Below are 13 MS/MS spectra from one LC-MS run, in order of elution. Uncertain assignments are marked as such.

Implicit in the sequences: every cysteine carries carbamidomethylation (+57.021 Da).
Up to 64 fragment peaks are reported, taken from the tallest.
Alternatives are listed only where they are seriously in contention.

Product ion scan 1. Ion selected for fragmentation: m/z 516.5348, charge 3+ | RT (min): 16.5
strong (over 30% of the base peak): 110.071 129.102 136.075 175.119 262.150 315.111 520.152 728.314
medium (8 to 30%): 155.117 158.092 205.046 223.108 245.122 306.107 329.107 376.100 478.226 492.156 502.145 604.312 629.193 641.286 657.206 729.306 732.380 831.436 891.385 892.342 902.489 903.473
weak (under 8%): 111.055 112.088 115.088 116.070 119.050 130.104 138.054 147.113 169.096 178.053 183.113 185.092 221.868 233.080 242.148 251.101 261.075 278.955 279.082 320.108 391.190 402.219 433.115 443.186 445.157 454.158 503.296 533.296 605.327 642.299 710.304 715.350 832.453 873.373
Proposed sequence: M[+15.9949]MN[-17.0265]GSHYSYSESR [0.50]; alternatively MM[+15.9949]N[-17.0265]GSHYSYSESR [0.25]; alternatively another sequence or form [0.25]
Peaks accounted for, assuming the first: 110.07 -> H immonium, 136.08 -> Y immonium, 520.15 -> b5, 175.12 -> y1, 728.31 -> y6, 262.15 -> y2, 891.39 -> y7, 329.11 -> b6^2, 641.29 -> y5, 478.23 -> y4, 492.16 -> a5, 158.09 -> y1-NH3, 502.15 -> b5-H2O, 376.10 -> b3, 223.11 -> int YS-CO, 245.12 -> y2-NH3, 657.21 -> b6, 320.11 -> b6-H2O^2, 433.12 -> b4, 454.16 -> b8^2, 445.16 -> b8-H2O^2, 112.09 -> R-NH3 immonium, 873.37 -> y7-H2O, 279.08 -> b2, 261.08 -> b2-H2O, 251.10 -> int YS, 710.30 -> y6-H2O, 391.19 -> y3

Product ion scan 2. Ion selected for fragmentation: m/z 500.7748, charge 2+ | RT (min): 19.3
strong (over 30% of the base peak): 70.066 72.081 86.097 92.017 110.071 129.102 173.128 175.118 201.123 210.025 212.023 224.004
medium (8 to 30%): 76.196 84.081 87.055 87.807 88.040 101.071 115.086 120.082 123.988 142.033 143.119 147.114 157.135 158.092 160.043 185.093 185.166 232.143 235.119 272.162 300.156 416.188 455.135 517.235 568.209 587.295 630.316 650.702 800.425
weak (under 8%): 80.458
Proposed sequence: TVAVITSD[-18.0106]GR [0.65]; alternatively TVAVITS[-18.0106]DGR [0.25]
Protein match: U6 snRNA-associated Sm-like protein LSm8 (Lsm8, Q6ZWM4)
Protein positions: 12-21
Protein's organism: Mus musculus
Peaks accounted for, assuming the first: 173.13 -> a2, 86.10 -> L/I immonium, 175.12 -> y1, 201.12 -> b2, 72.08 -> V immonium, 517.24 -> y5, 272.16 -> b3, 630.32 -> y6, 800.43 -> y8, 232.14 -> y2, 158.09 -> y1-NH3, 416.19 -> y4

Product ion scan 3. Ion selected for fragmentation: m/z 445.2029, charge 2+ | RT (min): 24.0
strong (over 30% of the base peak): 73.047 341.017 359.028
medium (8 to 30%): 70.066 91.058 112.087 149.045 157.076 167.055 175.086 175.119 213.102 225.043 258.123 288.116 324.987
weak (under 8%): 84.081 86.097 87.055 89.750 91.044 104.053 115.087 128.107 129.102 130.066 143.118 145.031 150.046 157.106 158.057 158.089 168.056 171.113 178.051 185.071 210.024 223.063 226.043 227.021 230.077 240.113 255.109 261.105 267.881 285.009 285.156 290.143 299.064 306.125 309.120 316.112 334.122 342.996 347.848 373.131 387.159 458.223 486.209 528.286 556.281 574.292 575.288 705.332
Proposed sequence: no reliable match

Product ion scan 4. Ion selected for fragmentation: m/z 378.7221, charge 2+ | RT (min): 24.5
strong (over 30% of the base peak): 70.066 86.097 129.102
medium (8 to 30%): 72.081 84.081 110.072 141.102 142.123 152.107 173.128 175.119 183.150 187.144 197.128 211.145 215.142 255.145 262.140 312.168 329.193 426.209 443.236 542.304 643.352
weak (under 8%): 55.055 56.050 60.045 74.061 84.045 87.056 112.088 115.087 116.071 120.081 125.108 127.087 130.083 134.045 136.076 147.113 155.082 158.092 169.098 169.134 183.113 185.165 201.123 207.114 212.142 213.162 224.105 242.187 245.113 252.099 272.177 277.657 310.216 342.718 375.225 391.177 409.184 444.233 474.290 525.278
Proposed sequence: LTVNGPR [0.99]
Elemental formula: C32H57N11O10
Monoisotopic mass: 755.4290 Da
Error: +0.9 ppm
Intensity explained: 60%
Order not shown by the fragments: G5-P6
Peaks accounted for: 86.10 -> L/I immonium, 70.07 -> P immonium, 187.14 -> a2, 542.30 -> y5, 72.08 -> V immonium, 443.24 -> y4, 329.19 -> y3, 175.12 -> y1, 173.13 -> int TV-CO, 197.13 -> b2-H2O, 312.17 -> y3-NH3, 426.21 -> y4-NH3, 255.15 -> y2-NH3, 215.14 -> b2, 643.35 -> y6, 74.06 -> T immonium, 183.11 -> int TV-H2O, 158.09 -> y1-NH3, 201.12 -> int TV, 112.09 -> R-NH3 immonium, 525.28 -> y5-NH3, 127.09 -> int GP-CO, 87.06 -> N immonium, 155.08 -> int GP

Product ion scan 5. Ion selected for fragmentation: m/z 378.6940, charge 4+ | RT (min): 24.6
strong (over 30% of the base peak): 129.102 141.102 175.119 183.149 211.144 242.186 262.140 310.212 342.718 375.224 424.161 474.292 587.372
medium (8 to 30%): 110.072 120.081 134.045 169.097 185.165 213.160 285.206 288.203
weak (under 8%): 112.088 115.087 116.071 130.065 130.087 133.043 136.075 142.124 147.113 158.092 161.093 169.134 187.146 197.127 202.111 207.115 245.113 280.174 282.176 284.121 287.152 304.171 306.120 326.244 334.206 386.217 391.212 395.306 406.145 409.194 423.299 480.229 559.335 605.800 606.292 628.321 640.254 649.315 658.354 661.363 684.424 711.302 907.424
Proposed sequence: LTSFRPVACAN[-17.0265]HR [0.40]; alternatively another sequence or form [0.60]
Peaks accounted for: 175.12 -> y1, 110.07 -> H immonium, 120.08 -> F immonium, 640.25 -> y5, 480.23 -> y4, 158.09 -> y1-NH3, 907.42 -> y8, 649.32 -> y11^2, 605.80 -> y10^2, 711.30 -> y6, 409.19 -> y3, 187.15 -> a2, 133.04 -> C(cam) immonium, 112.09 -> R-NH3 immonium, 197.13 -> b2-H2O

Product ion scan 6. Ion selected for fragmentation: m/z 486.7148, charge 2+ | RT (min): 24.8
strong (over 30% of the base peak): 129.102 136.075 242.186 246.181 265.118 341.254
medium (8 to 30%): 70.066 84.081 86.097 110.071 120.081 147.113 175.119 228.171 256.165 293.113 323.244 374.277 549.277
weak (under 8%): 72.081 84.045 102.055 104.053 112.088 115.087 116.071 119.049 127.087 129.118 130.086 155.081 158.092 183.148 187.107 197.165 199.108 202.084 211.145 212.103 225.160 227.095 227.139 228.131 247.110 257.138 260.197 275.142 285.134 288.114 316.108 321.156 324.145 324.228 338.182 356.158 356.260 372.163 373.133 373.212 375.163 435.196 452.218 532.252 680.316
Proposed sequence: YEMPNYR [0.85]; alternatively another sequence or form [0.15]
Elemental formula: C43H61N11O13S
Monoisotopic mass: 971.4171 Da
Error: -2.1 ppm
Intensity explained: 32%
Order not shown by the fragments: Y1-E2, P4-N5
Peaks accounted for: 136.08 -> Y immonium, 265.12 -> a2, 70.07 -> P immonium, 549.28 -> y4, 175.12 -> y1, 293.11 -> b2, 680.32 -> y5, 104.05 -> M immonium, 102.06 -> E immonium, 532.25 -> y4-NH3, 84.05 -> E-H2O immonium, 158.09 -> y1-NH3, 275.14 -> y4^2, 112.09 -> R-NH3 immonium, 435.20 -> y3-NH3, 321.16 -> y2-NH3, 338.18 -> y2, 375.16 -> int PNY

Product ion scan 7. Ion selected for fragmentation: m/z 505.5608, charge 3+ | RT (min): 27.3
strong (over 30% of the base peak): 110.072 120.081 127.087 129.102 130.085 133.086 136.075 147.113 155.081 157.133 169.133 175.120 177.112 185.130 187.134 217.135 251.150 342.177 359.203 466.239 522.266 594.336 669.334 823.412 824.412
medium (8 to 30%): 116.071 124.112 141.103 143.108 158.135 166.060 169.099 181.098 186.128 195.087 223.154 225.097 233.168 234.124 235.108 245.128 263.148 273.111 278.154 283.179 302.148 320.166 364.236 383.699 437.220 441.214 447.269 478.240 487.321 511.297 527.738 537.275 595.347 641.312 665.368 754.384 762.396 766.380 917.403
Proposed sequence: LMESHGFE[+14.0157]EYMK [0.35]; alternatively LMESHGFEE[+14.0157]YMK [0.35]; alternatively another sequence or form [0.30]
Peaks accounted for, assuming the first: 120.08 -> F immonium, 110.07 -> H immonium, 129.10 -> y1-H2O, 217.14 -> a2, 136.08 -> Y immonium, 147.11 -> y1, 130.09 -> y1-NH3, 245.13 -> b2, 278.15 -> y2, 917.40 -> y7, 441.21 -> y3, 527.74 -> y8^2

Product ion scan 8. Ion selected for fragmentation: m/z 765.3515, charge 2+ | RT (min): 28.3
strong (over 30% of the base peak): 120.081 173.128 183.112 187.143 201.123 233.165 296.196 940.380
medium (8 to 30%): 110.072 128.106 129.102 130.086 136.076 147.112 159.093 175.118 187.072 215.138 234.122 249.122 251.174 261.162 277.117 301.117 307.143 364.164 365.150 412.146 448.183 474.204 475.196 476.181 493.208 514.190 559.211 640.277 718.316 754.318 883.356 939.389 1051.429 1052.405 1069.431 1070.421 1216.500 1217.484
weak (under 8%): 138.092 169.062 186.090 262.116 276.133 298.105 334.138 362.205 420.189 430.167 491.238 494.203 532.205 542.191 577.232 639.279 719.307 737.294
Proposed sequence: VTLFEGENFQ[+0.9840]GCK [0.90]
Elemental formula: C67H100N16O23S
Monoisotopic mass: 1528.6868 Da
Error: +1.1 ppm
Intensity explained: 74%
Protein match: Beta-crystallin A2 (Cryba2, Q9JJV1)
Protein positions: 108-120
Protein's organism: Mus musculus
Order not shown by the fragments: V1-T2
Peaks accounted for: 120.08 -> F immonium, 183.11 -> b2-H2O, 296.20 -> b3-H2O, 201.12 -> b2, 233.17 -> int LF-CO, 173.13 -> a2, 187.14 -> int TL-CO, 940.38 -> y8, 277.12 -> int FE, 476.18 -> y4-NH3, 364.16 -> y3, 493.21 -> y4, 1069.43 -> y9, 640.28 -> y5, 129.10 -> y1-H2O, 475.20 -> y4-H2O, 1216.50 -> y10, 754.32 -> y6, 249.12 -> int FE-CO, 215.14 -> int TL, 147.11 -> y1, 261.16 -> int LF, 301.12 -> int GEN, 448.18 -> int GENF, 307.14 -> y2, 187.07 -> int EG, 234.12 -> int NF-CO, 1052.41 -> y9-NH3, 130.09 -> y1-NH3, 883.36 -> y7, 362.21 -> int TLF, 262.12 -> int NF, 334.14 -> int FEG, 169.06 -> int EG-H2O, 737.29 -> y6-NH3

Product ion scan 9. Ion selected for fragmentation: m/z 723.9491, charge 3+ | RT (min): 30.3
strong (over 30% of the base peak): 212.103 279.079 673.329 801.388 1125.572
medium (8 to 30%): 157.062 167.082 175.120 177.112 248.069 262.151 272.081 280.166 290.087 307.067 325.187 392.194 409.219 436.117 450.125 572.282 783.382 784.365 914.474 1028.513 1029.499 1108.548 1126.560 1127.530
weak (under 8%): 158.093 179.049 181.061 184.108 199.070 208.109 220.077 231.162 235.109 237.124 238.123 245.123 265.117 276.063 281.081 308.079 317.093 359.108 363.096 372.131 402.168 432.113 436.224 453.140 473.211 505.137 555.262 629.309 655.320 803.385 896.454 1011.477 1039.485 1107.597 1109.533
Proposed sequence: no confident match

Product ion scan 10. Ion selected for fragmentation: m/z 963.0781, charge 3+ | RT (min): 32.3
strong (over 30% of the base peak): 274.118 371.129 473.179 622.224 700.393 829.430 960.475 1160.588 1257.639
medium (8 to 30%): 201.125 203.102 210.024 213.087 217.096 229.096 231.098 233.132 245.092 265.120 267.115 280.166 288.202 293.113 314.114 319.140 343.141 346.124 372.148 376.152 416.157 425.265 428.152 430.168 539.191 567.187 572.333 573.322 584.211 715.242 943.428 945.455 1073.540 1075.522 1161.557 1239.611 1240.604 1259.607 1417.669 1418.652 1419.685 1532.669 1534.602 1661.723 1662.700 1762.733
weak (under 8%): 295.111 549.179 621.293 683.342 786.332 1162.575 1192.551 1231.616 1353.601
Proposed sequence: GD[-18.0106]FNGQMYETTEDCPSIMEQFHLR [0.85]; alternatively another sequence or form [0.15]
Elemental formula: C123H179N33O42S3
Monoisotopic mass: 2886.2047 Da
Error: +2.7 ppm
Intensity explained: 66%
Protein match: Gamma-crystallin S (Crygs, O35486)
Protein positions: 102-125
Protein's organism: Mus musculus
Order not shown by the fragments: G1-N4, Q6-T11, L23-R24
Peaks accounted for: 1257.64 -> y10, 960.48 -> y7, 274.12 -> a3, 829.43 -> y6, 473.18 -> b5, 700.39 -> y5, 1160.59 -> y9, 1417.67 -> y11, 572.33 -> y4, 425.27 -> y3, 1073.54 -> y8, 288.20 -> y2, 1532.67 -> y12, 293.11 -> int YE, 584.21 -> b6-NH3, 416.16 -> b4, 267.12 -> int MY-CO, 201.13 -> int SI, 245.09 -> int D[-18.0106]F, 346.12 -> int TED, 265.12 -> int YE-CO, 319.14 -> int FNG, 1240.60 -> y10-NH3, 213.09 -> int ET-H2O, 1661.72 -> y13, 943.43 -> y7-NH3, 231.10 -> int ET, 203.10 -> int TT, 217.10 -> int D[-18.0106]F-CO, 1239.61 -> y10-H2O, 715.24 -> b7-NH3, 295.11 -> int MY

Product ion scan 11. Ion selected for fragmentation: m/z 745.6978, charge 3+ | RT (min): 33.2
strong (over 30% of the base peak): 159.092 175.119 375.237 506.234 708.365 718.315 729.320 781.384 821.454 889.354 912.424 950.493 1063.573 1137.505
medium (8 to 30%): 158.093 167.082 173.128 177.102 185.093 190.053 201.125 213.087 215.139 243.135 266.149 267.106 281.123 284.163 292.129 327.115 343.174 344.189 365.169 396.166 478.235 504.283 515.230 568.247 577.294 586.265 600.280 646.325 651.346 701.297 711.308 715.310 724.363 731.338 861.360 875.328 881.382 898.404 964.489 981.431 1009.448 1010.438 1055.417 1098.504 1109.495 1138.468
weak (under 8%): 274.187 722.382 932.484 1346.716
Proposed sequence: HEFTAE[+14.0157]CPSVLELGFETVR [0.90]
Elemental formula: C99H151N25O32S
Monoisotopic mass: 2234.0678 Da
Error: +1.7 ppm
Intensity explained: 49%
Protein match: Beta-crystallin A4 (Cryba4, Q9JJV0)
Protein positions: 27-45
Protein's organism: Mus musculus
Order not shown by the fragments: H1-E2, F3-T4, P8-V10
Peaks accounted for: 708.37 -> y6, 175.12 -> y1, 375.24 -> y3, 729.32 -> b6, 821.45 -> y7, 1063.57 -> y9, 889.35 -> b7, 950.49 -> y8, 586.27 -> b5, 167.08 -> int PS-H2O, 651.35 -> y5, 1055.42 -> b9-H2O, 243.14 -> int LE, 185.09 -> int PS, 504.28 -> y4, 201.13 -> int TV, 267.11 -> b2, 215.14 -> int LE-CO, 158.09 -> y1-NH3, 173.13 -> int TV-CO, 568.25 -> b5-H2O, 711.31 -> b6-H2O, 515.23 -> b4, 396.17 -> b3-H2O, 861.36 -> a7, 266.15 -> int PSV-H2O, 365.17 -> b6^2, 284.16 -> int PSV, 274.19 -> y2, 932.48 -> y8-H2O, 1346.72 -> y12

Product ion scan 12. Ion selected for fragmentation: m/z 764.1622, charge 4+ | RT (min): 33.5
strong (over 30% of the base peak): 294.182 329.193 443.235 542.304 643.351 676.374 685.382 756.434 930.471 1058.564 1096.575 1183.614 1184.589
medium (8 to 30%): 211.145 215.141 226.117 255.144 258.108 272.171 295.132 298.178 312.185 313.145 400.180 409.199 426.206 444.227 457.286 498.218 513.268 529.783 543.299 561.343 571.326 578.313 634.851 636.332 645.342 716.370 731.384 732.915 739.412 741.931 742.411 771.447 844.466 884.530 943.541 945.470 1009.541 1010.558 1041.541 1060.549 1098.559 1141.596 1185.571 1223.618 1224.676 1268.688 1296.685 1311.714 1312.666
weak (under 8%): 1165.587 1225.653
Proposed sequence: KYRIPADVDPLTITSSLSSD[-18.0106]GVLTVNGPR [0.80]; alternatively another sequence or form [0.20]
Peaks accounted for: 756.43 -> y7, 1058.56 -> b9, 643.35 -> y6, 1183.61 -> y12, 329.19 -> y3, 1096.58 -> y11, 676.37 -> b12-H2O^2, 443.24 -> y4, 685.38 -> b12^2, 542.30 -> y5, 844.47 -> b7, 529.78 -> b9^2, 634.85 -> b11^2, 215.14 -> int LT, 1009.54 -> y10, 578.31 -> b10^2, 211.15 -> int IP, 498.22 -> int PADVD, 426.21 -> y4-NH3, 732.92 -> b13-H2O^2, 255.14 -> y2-NH3, 943.54 -> b8, 739.41 -> y7-NH3, 272.17 -> y2, 1296.69 -> y13, 561.34 -> b4, 1268.69 -> b11, 1041.54 -> b9-NH3, 1165.59 -> y12-H2O

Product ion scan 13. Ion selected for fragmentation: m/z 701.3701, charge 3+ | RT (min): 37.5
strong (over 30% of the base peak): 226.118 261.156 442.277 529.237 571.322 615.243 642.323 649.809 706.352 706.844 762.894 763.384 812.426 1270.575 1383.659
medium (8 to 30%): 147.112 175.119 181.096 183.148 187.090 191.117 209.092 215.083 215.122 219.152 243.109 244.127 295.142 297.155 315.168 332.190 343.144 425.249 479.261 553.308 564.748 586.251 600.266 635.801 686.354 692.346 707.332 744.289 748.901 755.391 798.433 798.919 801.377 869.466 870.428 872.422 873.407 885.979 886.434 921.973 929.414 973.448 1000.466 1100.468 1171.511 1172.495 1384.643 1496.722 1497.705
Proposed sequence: M[+15.9949]LQED[-18.0106]ELRDAVLLVFANK [0.45]; alternatively M[+15.9949]LQE[-18.0106]DELRDAVLLVFANK [0.25]; alternatively M[+15.9949]LQEDE[-18.0106]LRDAVLLVFANK [0.10]; alternatively M[+15.9949]LQEDELRD[-18.0106]AVLLVFANK [0.05]
Protein match: ADP-ribosylation factor 5 (Arf5, P84084)
Protein positions: 110-127
Protein's organism: Mus musculus
Peaks accounted for, assuming the first: 762.89 -> b13^2, 706.35 -> b12^2, 812.43 -> b14^2, 261.16 -> y2, 615.24 -> b5, 649.81 -> b11^2, 244.13 -> y2-NH3, 332.19 -> y3, 147.11 -> y1, 744.29 -> b6, 564.75 -> b9^2, 479.26 -> y4, 600.27 -> b10^2, 315.17 -> y3-NH3

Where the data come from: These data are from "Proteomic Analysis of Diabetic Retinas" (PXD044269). Derived from Mus musculus. The sample: strain: C57BL/6J; material: retina; extract: global proteome (no glycan enrichment). Proteins were cut into peptides with trypsin. Spectra from LTQ Orbitrap Velos, fragmentation method HCD.